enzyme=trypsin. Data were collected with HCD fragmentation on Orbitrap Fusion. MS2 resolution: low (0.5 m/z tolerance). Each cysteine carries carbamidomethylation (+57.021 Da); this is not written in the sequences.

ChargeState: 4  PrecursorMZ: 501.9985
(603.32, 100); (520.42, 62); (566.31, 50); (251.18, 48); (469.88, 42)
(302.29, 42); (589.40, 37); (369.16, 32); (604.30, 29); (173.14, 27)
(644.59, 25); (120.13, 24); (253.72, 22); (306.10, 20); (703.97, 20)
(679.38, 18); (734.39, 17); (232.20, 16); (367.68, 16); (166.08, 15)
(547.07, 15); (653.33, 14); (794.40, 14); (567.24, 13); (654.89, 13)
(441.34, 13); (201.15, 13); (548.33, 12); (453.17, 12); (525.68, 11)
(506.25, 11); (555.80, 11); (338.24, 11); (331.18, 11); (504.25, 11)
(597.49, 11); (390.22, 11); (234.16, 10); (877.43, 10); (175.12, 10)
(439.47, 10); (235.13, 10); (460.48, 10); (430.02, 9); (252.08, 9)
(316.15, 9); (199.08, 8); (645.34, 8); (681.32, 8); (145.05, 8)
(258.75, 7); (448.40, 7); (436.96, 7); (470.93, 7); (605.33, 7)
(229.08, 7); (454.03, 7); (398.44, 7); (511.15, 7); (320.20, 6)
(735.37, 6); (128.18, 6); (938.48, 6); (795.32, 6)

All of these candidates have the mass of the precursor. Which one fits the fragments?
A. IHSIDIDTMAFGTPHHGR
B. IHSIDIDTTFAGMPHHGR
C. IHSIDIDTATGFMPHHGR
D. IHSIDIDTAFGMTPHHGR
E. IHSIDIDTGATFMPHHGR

Option C, IHSIDIDTATGFMPHHGR.

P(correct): 0.99
Peak assignments:
- 120.13: immonium F
- 175.12: y1
- 232.20: y2
- 251.18: b2
- 253.72: y4++
- 302.29: y5++
- 320.20: b3-H2O
- 338.24: b3
- 367.68: y6++
- 369.16: y3
- 441.34: y7++
- 448.40: b8++
- 469.88: y8++
- 506.25: y4
- 520.42: y9++
- 548.33: b5-H2O
- 555.80: y10++
- 566.31: b5
- 567.24: b5 13C
- 597.49: y11-H2O++
- 603.32: y5
- 604.30: y5 13C
- 679.38: b6
- 734.39: y6
- 735.37: y6 13C
- 794.40: b7
- 795.32: b7 13C
- 877.43: b8-H2O
- 938.48: y8